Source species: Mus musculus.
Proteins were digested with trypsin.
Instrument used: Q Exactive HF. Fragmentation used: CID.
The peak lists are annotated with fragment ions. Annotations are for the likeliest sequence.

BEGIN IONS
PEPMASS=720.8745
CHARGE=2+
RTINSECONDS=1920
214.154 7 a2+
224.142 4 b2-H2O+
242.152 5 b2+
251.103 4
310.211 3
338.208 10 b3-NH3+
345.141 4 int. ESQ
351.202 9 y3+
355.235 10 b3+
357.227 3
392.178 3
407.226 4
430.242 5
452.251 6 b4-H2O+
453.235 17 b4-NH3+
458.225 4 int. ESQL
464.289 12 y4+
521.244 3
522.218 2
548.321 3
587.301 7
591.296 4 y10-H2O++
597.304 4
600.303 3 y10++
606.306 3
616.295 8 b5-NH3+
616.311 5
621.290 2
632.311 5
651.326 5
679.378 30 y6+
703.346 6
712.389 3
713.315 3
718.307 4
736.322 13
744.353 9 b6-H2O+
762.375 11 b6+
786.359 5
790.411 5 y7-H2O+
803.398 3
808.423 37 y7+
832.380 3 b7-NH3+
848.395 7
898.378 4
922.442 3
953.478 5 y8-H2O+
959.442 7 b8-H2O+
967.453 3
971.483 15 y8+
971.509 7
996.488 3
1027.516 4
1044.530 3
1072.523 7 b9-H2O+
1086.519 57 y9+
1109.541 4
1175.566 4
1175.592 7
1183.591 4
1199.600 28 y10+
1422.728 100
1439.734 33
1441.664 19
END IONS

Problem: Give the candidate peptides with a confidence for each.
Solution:
* QLIDYESQLFGK	99%